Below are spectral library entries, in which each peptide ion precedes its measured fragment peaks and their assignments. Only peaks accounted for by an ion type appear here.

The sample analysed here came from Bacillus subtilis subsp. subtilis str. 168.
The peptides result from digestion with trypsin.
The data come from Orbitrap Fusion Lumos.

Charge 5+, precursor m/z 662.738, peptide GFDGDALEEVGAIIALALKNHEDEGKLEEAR
m/z 120.081 I 29 <F immonium> | m/z 157.133 I 8 <int AL-CO>
m/z 177.102 I 100 <a2> | m/z 185.128 I 7 <int AL>
m/z 205.097 I 27 <b2> | m/z 243.134 I 8 <int LE>
m/z 246.156 I 10 <y2> | m/z 259.092 I 7 <int EE>
m/z 288.082 I 22 <int DGD> | m/z 320.124 I 16 <b3>
m/z 359.119 I 18 <int DGDA> | m/z 492.172 I 11 <b5>
m/z 563.209 I 9 <b6> | m/z 580.295 I 8 <y15^3>
m/z 617.990 I 10 <y16^3> | m/z 641.669 I 20 <y17^3>
m/z 659.135 I 11 <p-H2O^5> | m/z 659.336 I 18 <p-NH3^5>
m/z 659.536 I 19 <p-NH3^5 13C> | m/z 659.737 I 7 <p-NH3^5 13C2>
m/z 659.937 I 8 <p-NH3^5 13C3> | m/z 676.293 I 11 <b7>
m/z 679.363 I 24 <y18^3> | m/z 713.831 I 8 <y12^2>
m/z 717.058 I 16 <y19^3> | m/z 740.737 I 10 <y20^3>
m/z 759.744 I 76 <y21^3> | m/z 792.766 I 33 <y22^3>
m/z 834.420 I 8 <y14^2> | m/z 834.921 I 10 <y14^2 13C>
m/z 835.781 I 36 <y23^3> | m/z 869.938 I 14 <y15^2>
m/z 878.795 I 51 <y24^3> | m/z 916.489 I 16 <y25^3>
m/z 926.480 I 15 <y16^2> | m/z 934.377 I 11 <b9>
m/z 961.999 I 23 <y17^2> | m/z 1018.540 I 21 <y18^2>
m/z 1139.112 I 10 <y21^2>
Posterior probability: 0.99